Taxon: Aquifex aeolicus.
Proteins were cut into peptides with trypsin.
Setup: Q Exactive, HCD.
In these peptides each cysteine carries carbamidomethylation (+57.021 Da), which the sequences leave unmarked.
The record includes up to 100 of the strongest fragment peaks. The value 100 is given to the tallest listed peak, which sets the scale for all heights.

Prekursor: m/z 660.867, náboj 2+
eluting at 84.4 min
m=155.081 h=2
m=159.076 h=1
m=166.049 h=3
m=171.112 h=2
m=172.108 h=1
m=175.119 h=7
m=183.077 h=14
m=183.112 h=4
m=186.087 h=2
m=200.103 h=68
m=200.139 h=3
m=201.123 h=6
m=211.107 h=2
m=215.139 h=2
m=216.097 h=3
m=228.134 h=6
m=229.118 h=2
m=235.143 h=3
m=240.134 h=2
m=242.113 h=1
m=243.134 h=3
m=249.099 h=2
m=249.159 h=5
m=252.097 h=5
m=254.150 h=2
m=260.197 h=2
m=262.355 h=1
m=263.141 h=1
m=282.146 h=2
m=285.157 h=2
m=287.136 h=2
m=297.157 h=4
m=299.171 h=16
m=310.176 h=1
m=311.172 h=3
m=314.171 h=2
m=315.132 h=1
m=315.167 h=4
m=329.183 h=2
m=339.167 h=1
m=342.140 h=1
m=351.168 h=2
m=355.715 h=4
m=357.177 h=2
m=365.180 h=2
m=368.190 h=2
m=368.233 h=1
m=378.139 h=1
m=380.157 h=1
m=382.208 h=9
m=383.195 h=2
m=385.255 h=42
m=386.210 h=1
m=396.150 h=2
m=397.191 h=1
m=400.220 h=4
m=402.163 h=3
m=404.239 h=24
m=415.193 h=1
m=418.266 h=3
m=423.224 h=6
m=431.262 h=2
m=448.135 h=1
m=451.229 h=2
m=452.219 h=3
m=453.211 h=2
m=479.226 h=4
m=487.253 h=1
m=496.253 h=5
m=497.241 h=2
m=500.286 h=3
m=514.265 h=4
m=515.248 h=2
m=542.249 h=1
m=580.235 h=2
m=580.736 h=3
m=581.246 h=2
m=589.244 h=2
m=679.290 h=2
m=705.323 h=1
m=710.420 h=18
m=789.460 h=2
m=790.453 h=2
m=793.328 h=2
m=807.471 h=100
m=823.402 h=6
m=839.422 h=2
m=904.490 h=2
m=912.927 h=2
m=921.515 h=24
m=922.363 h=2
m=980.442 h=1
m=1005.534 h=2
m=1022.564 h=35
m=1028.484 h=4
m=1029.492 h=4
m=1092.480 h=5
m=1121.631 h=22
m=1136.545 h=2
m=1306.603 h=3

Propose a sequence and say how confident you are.
AQVTNPPIDPIR
Probability: 99%

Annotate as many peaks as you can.
172.108 a2
175.119 y1
183.077 b2-NH3
183.112 int VT-H2O
200.103 b2
200.139 int QV-CO
201.123 int VT
216.097 int TN
228.134 int QV
229.118 int ID
282.146 b3-NH3
297.157 int VTN-H2O
299.171 b3
311.172 int QVT-H2O
315.167 int VTN
329.183 int QVT
355.715 y6 2+
368.233 y3-NH3
382.208 b4-H2O
383.195 b4-NH3
385.255 y3
400.220 b4
404.239 y7 2+
423.224 int PPID
496.253 b5-H2O
500.286 y4
514.265 b5
710.420 y6
789.460 y7-H2O
790.453 y7-NH3
807.471 y7
904.490 y8-NH3
921.515 y8
1005.534 y9-NH3
1022.564 y9
1121.631 y10

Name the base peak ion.
The m/z 807.471 peak is y7, meaning the last 7 residues (PPIDPIR), charge 1+.